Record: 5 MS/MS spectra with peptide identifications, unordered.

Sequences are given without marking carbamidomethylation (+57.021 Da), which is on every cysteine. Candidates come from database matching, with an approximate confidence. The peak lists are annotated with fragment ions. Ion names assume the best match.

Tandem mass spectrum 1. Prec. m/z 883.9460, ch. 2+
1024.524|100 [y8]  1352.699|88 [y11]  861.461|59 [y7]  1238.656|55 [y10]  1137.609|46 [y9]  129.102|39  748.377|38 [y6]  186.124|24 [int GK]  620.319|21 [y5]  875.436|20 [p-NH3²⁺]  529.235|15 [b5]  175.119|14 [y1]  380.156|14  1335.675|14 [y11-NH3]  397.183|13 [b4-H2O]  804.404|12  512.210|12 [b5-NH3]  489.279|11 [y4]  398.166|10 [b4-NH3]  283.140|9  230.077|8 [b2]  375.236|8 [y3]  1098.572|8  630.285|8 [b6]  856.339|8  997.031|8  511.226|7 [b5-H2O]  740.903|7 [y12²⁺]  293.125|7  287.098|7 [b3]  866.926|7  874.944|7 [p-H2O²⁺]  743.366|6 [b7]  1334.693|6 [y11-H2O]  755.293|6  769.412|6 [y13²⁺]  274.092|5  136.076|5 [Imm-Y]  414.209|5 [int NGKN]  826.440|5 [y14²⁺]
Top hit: DNGKNTLYLQMNSLR (prob. 0.99)
Modifications: none
Chemical formula: C74H123N23O25S
Calculated mass: 1765.8781 Da
Backbone bonds with an ion: 13 of 14

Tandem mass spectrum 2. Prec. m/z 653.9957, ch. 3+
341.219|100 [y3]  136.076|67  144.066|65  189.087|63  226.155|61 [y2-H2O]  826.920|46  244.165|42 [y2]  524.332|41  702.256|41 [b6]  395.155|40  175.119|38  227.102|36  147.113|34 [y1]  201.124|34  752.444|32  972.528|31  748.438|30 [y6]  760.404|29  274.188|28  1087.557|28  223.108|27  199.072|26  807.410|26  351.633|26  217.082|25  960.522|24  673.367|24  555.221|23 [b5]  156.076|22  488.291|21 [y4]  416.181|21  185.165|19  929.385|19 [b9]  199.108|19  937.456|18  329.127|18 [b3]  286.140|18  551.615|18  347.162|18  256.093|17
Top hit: CPAPEM(+15.99)LGGPSVFIFPPK (prob. 0.99)
Modifications: oxidation on M6
Chemical formula: C91H138N20O24S2
Calculated mass: 1958.9634 Da
Backbone bonds with an ion: 9 of 17

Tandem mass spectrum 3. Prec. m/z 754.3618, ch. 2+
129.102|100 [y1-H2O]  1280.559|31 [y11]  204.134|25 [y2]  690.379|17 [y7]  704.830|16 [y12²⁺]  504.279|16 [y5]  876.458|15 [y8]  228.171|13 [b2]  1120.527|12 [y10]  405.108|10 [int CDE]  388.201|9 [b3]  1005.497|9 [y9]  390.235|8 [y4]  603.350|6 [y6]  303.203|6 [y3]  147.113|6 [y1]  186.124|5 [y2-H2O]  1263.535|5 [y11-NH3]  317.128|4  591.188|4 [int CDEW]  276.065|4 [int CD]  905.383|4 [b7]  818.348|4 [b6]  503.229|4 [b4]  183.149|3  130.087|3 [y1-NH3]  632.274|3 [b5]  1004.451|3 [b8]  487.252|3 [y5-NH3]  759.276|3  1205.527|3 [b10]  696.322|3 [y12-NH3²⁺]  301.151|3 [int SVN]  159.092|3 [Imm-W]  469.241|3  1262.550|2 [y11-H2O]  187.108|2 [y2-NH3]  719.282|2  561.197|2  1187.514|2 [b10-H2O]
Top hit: VKCDEWSVNSVGK (prob. 0.99)
Modifications: only the fixed ones
Chemical formula: C64H102N18O22S
Calculated mass: 1506.7137 Da
Backbone bonds with an ion: 12 of 12

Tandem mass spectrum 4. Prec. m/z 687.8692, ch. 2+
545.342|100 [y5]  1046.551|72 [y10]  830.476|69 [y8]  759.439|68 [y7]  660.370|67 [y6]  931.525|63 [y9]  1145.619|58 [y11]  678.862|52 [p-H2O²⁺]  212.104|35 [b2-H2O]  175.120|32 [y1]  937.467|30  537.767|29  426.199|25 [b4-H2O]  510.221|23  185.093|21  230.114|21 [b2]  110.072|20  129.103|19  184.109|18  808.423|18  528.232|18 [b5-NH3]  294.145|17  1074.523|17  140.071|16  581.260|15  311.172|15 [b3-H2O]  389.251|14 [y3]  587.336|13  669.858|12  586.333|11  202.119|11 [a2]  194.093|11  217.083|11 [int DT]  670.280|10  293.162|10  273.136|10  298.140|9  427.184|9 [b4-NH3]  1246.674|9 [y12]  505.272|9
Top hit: QTVDTAVDGVTIR (prob. 0.99)
Modifications: none
Chemical formula: C57H99N17O22
Calculated mass: 1373.7151 Da
Backbone bonds with an ion: 10 of 12

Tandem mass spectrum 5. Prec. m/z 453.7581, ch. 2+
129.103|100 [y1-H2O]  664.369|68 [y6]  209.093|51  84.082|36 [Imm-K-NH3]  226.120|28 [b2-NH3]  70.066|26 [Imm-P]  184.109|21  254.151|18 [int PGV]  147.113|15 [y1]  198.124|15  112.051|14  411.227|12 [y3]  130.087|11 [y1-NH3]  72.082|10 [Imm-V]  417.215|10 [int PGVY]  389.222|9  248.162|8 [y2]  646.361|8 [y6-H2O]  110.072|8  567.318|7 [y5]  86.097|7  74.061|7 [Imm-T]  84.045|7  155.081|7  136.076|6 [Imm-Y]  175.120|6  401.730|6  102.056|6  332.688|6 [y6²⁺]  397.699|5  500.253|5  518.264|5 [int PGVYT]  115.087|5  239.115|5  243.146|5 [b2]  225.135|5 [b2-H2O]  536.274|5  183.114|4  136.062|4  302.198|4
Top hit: NKPGVYTK (prob. 0.90)
Modifications: none
Chemical formula: C41H67N11O12
Calculated mass: 905.4971 Da
Backbone bonds with an ion: 5 of 7

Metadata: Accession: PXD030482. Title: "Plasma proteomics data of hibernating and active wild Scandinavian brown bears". The sample was obtained from Ursus arctos arctos. The peptides come from proteins digested with trypsin. Which instrument and fragmentation? Q Exactive HF and HCD.